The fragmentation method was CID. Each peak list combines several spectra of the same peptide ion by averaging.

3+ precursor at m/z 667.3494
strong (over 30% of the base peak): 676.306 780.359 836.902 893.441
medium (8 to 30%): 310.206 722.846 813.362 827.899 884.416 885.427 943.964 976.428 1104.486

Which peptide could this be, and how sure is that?
LTIIN(deam)NLLQYHPESSEK
P(correct): 85%
Could also be: LTIINN(deam)LLQYHPESSEK 10%
The doubt is over which residue is modified.

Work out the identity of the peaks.
780.359 -> y13^2 | 836.902 -> y14^2 | 676.306 -> y6 | 893.441 -> y15^2 | 813.362 -> y7 | 310.206 -> b3-18 | 976.428 -> y8 | 722.846 -> y12^2 | 943.964 -> y16^2 | 1104.486 -> y9 | 827.899 -> y14-18^2

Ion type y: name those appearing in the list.
y6, y7, y8, y9, y12, y13, y14, y15 and y16.

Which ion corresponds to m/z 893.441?
The peak at m/z 893.441 is y15^2: the last 15 residues (IINNLLQYHPESSEK), charge 2+.